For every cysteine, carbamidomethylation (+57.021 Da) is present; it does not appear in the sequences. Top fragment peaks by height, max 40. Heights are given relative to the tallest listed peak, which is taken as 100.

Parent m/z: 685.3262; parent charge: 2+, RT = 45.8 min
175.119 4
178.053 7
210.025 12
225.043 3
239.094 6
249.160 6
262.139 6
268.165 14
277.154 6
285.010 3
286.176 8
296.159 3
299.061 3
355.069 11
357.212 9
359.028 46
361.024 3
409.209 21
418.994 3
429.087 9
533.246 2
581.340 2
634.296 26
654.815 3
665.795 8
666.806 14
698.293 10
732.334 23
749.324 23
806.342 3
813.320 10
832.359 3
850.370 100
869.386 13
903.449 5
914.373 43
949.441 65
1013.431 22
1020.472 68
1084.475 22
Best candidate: ATIAVTDTSM[+15.9949]GMR
ID confidence: low
Not ruled out: ATIAVTDTSMGM[+15.9949]R, low
The doubt is over which residue is modified.
Species: Chlamydomonas reinhardtii | Observed mass: 1368.638 Da
Matched peaks (top candidate): {"175.119": "y1", "698.293": "y6", "813.320": "y7", "914.373": "y8", "1013.431": "y9", "1084.475": "y10", "286.176": "b3", "357.212": "b4", "533.246": "y5-CH4SO", "634.296": "y6-CH4SO", "749.324": "y7-CH4SO", "850.370": "y8-CH4SO", "949.441": "y9-CH4SO", "1020.472": "y10-CH4SO", "268.165": "b3-H2O"}

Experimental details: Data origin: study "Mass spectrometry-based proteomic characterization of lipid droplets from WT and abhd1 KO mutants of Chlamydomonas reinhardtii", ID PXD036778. Taxon: Chlamydomonas reinhardtii. Lipid droplets were isolated from nitrogen-starved Chlamydomonas reinhardtii wild type and two abhd1 insertional knockout mutants. Label-free proteomics compares the LD protein composition between the mutants and wild type, with three replicates each. Sample conditions: material: isolated lipid droplets; treatment: nitrogen starvation; genotype: abhd1-1 knockout. Protease: trypsin. For these measurements the instrument was Q Exactive HF.